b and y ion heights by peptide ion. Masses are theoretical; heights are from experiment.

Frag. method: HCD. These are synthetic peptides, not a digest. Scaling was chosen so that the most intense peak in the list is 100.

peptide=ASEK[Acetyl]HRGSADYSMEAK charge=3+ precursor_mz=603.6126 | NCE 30
(796.34 100) b14²⁺, (676.31 93) y12²⁺, (218.15 90) y2, (761.36 85) y13²⁺, (825.88 85) y14²⁺, (666.30 65) b12²⁺, (869.40 53) y15²⁺, (541.25 51) b10²⁺
(147.11 42) y1, (607.78 33) y11²⁺, (731.82 32) b13²⁺, (728.33 26) y6, (831.86 25) b15²⁺, (622.79 23) b11²⁺, (159.08 22) b2, (448.22 15) b8²⁺
(843.36 15) y7, (376.20 12) b6²⁺, (565.27 12) y5, (595.28 10) b5, (1058.45 10) y10, (483.74 9) b9²⁺, (914.39 9) y8, (347.19 7) y3
(1081.50 6) b10, (458.22 5) b4, (478.23 5) y4, (1001.42 5) y9, (808.41 2) b7, (895.44 2) b8, (1244.57 2) b11, (288.12 1) b3

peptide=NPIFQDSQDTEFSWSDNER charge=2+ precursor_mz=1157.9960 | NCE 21
(620.26 100) y5, (1100.97 90) y18²⁺, (893.37 80) y7, (325.19 68) b3, (1040.44 60) y8, (1990.80 56) y16, (806.34 48) y6, (1843.74 47) y15
(472.26 44) b4, (1422.62 43) b12, (600.31 41) b5, (715.34 40) b6, (1600.65 40) y13, (1695.73 39) b14, (1385.56 36) y11, (1052.45 34) y17²⁺
(1045.46 31) b9, (175.12 27) y1, (418.20 26) y3, (1275.55 26) b11, (995.91 24) y16²⁺, (930.43 22) b8, (304.16 19) y2, (533.23 16) y4
(212.10 13) b2

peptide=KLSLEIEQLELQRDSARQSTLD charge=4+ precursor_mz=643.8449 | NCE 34
(759.88 100) y13²⁺, (816.42 86) y14²⁺, (134.04 79) y1, (571.34 57) b5, (695.36 51) y12²⁺, (880.45 41) y15²⁺, (684.43 40) b6, (247.13 27) y2
(776.08 27) b20³⁺, (813.47 22) b7, (941.53 19) b8, (442.30 14) b4, (944.97 14) y16²⁺, (242.19 13) b2, (638.82 10) y11²⁺, (813.78 10) b21³⁺
(329.22 8) b3, (407.24 8) b7²⁺, (574.79 8) y10²⁺, (790.41 8) y7, (877.44 8) y8, (742.40 6) b19³⁺, (719.37 5) y6

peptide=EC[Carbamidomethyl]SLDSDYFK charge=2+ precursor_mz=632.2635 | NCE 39
(294.18 100) y2, (774.33 58) y6, (147.11 56) y1, (457.24 53) y3, (659.30 48) y5, (974.45 29) y8, (572.27 18) y4, (887.41 18) y7
(290.08 16) b2, (377.11 6) b3

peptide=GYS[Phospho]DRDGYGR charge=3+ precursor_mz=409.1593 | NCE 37
(452.23 100) y4, (362.18 98) y6²⁺, (175.12 68) y1, (419.69 68) y7²⁺, (567.25 65) y5, (232.14 34) y2, (395.20 20) y3, (221.09 6) b2

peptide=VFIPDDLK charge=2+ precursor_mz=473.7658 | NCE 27
(587.30 100) y5, (247.14 70) b2, (700.39 56) y6, (847.46 16) y7, (260.20 10) y2, (375.22 5) y3, (350.70 4) y6²⁺, (360.23 4) b3
(147.11 3) y1, (490.25 3) y4, (294.16 2) y5²⁺

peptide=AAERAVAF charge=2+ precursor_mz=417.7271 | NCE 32
(166.09 100) y1, (598.33 67) b6, (669.37 55) b7, (692.37 29) y6, (499.26 28) b5, (237.12 22) y2, (763.41 17) y7, (428.23 13) b4
(143.08 10) b2, (563.33 5) y5, (250.13 1) b5²⁺, (299.67 1) b6²⁺

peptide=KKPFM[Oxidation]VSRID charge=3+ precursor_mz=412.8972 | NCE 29
(490.26 100) y4, (589.33 66) y5, (554.79 39) y9²⁺, (129.10 24) b2²⁺, (490.75 20) y8²⁺, (134.04 10) y1, (403.23 10) y3, (736.37 7) y6
(295.17 5) y5²⁺, (368.69 5) y6²⁺, (247.13 3) y2, (257.20 3) b2, (324.68 2) b5²⁺, (374.21 2) b6²⁺, (442.22 2) y7²⁺, (495.78 2) b8²⁺
(501.32 2) b4, (883.43 2) y7, (980.49 2) y8, (245.63 1) y4²⁺, (648.35 1) b5

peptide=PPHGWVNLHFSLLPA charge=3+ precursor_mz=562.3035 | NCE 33
(187.11 100) y2, (636.82 51) b11²⁺, (519.77 31) b9²⁺, (593.30 23) b10²⁺, (693.36 14) b12²⁺, (901.47 11) b8, (749.90 4) b13²⁺, (1038.53 3) b9
(788.38 2) b7, (300.19 1) y3, (451.24 1) b8²⁺

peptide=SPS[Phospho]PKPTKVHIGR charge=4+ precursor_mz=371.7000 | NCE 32
(454.28 100) y8²⁺, (482.28 69) y4, (345.22 54) y3, (581.35 53) y5, (232.14 39) y2, (405.75 37) y7²⁺, (303.19 32) y8³⁺, (241.65 28) y4²⁺
(709.45 23) y6, (175.12 21) y1, (185.09 21) b2, (355.23 20) y6²⁺, (810.49 17) y7, (907.55 17) y8, (291.18 11) y5²⁺, (518.32 8) y9²⁺
(378.24 5) y10³⁺, (566.85 5) y10²⁺, (173.12 2) y3²⁺, (345.89 2) y9³⁺

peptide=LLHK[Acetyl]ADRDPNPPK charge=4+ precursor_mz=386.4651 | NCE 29
(341.22 100) y3, (244.17 66) y2, (439.56 58) y11³⁺, (496.27 57) b8²⁺, (477.26 38) y12³⁺, (331.18 32) b8³⁺, (590.31 24) y10²⁺, (171.11 23) y3²⁺
(147.11 21) y1, (552.31 20) y5, (364.23 14) b3, (544.80 14) b9²⁺, (601.82 14) b10²⁺, (658.84 13) y11²⁺, (505.26 10) y9²⁺, (227.18 4) b2
(412.22 4) y7²⁺, (534.34 4) b4, (991.53 4) b8, (276.66 2) y5²⁺, (469.74 2) y8²⁺, (182.62 1) b3²⁺, (438.76 1) b7²⁺

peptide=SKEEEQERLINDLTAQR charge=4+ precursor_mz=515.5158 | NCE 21
(736.35 100) b12²⁺, (475.26 65) y4, (374.21 19) y3, (792.90 15) b13²⁺, (491.24 13) b12³⁺, (238.13 8) y4²⁺, (562.62 8) b14³⁺, (621.82 7) b10²⁺
(678.84 5) b11²⁺, (303.18 4) y2, (452.90 2) b11³⁺, (565.28 2) b9²⁺, (588.35 2) y5, (187.61 1) y3²⁺, (294.68 1) y5²⁺, (843.42 1) b14²⁺

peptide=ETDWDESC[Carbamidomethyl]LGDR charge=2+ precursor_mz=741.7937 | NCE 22
(951.38 100) y8, (707.31 75) y6, (347.17 61) y3, (836.36 55) y7, (620.28 31) y5, (1252.49 27) y10, (1137.46 23) y9, (460.25 21) y4
(346.12 20) b3, (569.24 16) y9²⁺, (231.10 14) b2, (626.75 14) y10²⁺, (647.23 11) b5, (532.20 10) b4, (290.15 9) y2, (175.12 8) y1
(776.27 8) b6, (677.27 6) y11²⁺, (1136.42 6) b9, (863.31 2) b7, (1023.34 2) b8, (1308.47 1) b11